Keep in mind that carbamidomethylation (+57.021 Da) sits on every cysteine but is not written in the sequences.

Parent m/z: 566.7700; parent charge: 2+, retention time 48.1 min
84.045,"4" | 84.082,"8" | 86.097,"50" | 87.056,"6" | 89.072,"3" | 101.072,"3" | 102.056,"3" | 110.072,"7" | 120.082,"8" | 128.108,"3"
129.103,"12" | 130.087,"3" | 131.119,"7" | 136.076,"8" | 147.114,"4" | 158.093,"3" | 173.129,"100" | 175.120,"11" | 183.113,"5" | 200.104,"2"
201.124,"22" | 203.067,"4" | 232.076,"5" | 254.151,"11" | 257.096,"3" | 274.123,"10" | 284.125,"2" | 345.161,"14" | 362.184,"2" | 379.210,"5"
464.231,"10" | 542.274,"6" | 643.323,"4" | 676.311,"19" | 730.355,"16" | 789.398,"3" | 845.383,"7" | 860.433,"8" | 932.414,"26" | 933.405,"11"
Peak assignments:
175.120 → y1
379.210 → y3
542.274 → y4
643.323 → y5
730.355 → y6
845.383 → y7
932.414 → y8
201.124 → b2
158.093 → y1-NH3
362.184 → y3-NH3
183.113 → b2-H2O
173.129 → a2
203.067 → int SD
86.097 → imm. L/I
120.082 → imm. F
136.076 → imm. Y
Best match: SLSDSTYGFR
Confidence: 0.99
PTMs: none; Formula: C49H73N13O18; Monoisotopic mass: 1131.5197 Da; Precursor error: +5.1 ppm; Share of listed intensity explained: 63%; Protein match: S-layer protein (KsCSTR_09970, A0A6G7GLF5); Organism: Kuenenia stuttgartiensis; Specificity: one end was not made by the enzyme; Order not shown by the fragments: S1-L2, G8-F9

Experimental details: The study covers Candidatus Kuenenia stuttgartensis and Candidatus Brocadia sapporoensis. Recorded for this sample: material: enrichment culture biomass. Peptides were generated by digestion with trypsin. Run on Q Exactive, fragmented with HCD.